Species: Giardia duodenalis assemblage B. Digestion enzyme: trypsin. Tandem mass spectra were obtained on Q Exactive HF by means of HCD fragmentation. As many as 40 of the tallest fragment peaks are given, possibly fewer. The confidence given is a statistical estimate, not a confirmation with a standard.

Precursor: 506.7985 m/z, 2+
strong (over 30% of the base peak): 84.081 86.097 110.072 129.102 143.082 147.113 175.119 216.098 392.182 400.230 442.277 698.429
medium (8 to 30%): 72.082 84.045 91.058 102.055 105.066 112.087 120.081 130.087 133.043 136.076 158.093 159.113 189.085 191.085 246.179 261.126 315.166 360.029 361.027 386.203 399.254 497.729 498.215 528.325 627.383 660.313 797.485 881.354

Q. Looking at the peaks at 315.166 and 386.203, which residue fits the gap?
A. The separation is 71.037, consistent with alanine (A) at residue mass 71.037.

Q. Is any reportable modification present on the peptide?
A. None to report.

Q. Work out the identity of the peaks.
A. y(1) +R 175.119; y(4) +PAG 400.230; y(5) +K 528.325; y(7) +AV 698.429; y(8) 2+ +V 399.254; b(2) +SQ 216.098; b(3) +V 315.166; b(4) +A 386.203; y(1)-NH3 158.093; V immonium 72.082; Q-NH3 immonium 84.045; K-NH3 immonium 84.081; R-NH3 immonium 112.087

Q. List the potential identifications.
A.
- SQVAVKPAGR (confident, 99%)

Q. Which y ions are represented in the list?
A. y1, y4, y5, y7 and y8.

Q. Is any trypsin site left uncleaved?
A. Missed cleavages: none.